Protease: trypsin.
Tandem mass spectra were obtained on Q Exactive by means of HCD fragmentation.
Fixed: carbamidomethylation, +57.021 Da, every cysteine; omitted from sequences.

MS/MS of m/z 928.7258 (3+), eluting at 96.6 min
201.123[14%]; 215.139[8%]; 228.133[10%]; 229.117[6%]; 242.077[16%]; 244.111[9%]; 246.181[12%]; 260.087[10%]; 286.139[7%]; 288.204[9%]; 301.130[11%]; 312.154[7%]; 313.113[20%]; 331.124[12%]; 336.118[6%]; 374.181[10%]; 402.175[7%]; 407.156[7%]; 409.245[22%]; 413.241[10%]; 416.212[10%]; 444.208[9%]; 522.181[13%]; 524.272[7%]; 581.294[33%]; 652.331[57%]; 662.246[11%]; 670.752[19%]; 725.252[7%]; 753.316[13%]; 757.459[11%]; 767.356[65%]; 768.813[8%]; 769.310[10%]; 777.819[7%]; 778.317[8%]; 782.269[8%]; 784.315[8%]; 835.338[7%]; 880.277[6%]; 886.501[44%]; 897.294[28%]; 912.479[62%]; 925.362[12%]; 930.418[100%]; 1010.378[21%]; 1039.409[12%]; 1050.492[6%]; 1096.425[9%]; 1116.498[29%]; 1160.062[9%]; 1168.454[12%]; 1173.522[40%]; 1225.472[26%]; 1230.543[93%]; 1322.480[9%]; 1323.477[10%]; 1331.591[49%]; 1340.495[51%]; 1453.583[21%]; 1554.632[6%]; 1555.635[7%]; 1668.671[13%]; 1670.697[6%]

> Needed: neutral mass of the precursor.
The neutral mass is 2783.156 Da, from (m/z − 1.00728) × 3.

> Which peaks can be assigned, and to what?
930.418 (y8); 1230.543 (y11); 767.356 (y7); 652.331 (y6); 1340.495 (b14); 1331.591 (y12); 1173.522 (y10); 581.294 (y5); 1116.498 (y9); 1225.472 (b13); 409.245 (y3); 1453.583 (b15); 313.113 (b4-H2O); 670.752 (b14²⁺); 242.077 (b3-H2O); 201.123 (internal DL-CO); 753.316 (b8); 1668.671 (b18); 925.362 (b10); 246.181 (y2); 1039.409 (b11); 331.124 (b4); 301.130 (internal GGW); 662.246 (b14-NH3²⁺); 416.212 (a5); 1323.477 (b14-NH3); 769.310 (b16-NH3²⁺); 260.087 (b3); 444.208 (b5); 1322.480 (b14-H2O); 1096.425 (b12); 778.317 (b16²⁺ isotope); 768.813 (b16-H2O²⁺); 215.139 (internal LT); 524.272 (y4); 286.139 (internal LGD); 1555.635 (b16 isotope); 777.819 (b16²⁺); 402.175 (internal TGGW); 407.156 (internal YDAG); 229.117 (internal DL); 336.118 (internal GDY); 1554.632 (b16)

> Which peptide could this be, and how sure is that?
GDSALGDHGDNGEDLTGGWYDAGDYVK (0.99)

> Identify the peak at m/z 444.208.
Peak at m/z 444.208, assigned b5: the first 5 residues (GDSAL), charge 1+.